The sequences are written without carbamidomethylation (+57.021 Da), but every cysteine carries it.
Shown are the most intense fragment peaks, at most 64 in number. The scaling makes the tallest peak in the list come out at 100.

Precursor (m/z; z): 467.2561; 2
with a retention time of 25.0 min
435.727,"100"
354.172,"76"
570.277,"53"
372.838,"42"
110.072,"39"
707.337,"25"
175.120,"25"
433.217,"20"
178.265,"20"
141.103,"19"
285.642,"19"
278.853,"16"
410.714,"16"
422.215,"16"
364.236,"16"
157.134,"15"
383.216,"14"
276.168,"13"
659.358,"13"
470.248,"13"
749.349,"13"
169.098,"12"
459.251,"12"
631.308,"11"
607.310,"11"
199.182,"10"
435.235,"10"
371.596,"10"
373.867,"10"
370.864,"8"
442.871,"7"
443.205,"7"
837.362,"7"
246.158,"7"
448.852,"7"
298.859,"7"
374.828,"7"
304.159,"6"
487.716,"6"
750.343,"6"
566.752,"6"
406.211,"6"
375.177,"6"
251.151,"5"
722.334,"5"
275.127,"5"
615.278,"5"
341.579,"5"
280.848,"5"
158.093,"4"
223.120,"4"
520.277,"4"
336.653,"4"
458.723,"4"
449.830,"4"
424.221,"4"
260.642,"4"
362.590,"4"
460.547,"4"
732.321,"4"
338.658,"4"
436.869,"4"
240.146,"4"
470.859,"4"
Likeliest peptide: ILHHNSGR - 0.98
Mods: none; Calculated mass: 932.4940 Da; Mass error: +3.9 ppm; Cleavages seen: 5 of 7; Species: Rhizobium etli; Termini: one end was not made by the enzyme; Order not fixed by the main ion series: N5-G7
Identified fragments: 175.12 y1 | 433.22 y4 | 570.28 y5 | 285.64 y5(2+) | 707.34 y6 | 354.17 y6(2+) | 410.71 y7(2+) | 364.24 b3 | 251.15 b4(2+) | 158.09 y1-17 | 199.18 a2 | 110.07 immonium H

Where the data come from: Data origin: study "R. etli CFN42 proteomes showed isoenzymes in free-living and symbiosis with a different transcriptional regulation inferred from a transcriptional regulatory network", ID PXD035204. Sample organism: Rhizobium etli CFN 42. Sample conditions: strain: CFN42; material: bacteroids from root nodules; setting: symbiosis with Phaseolus vulgaris; time: 18 days post-inoculation. Peptides were generated by digestion with trypsin. The fragmentation method was HCD, and the measurements were made on LTQ.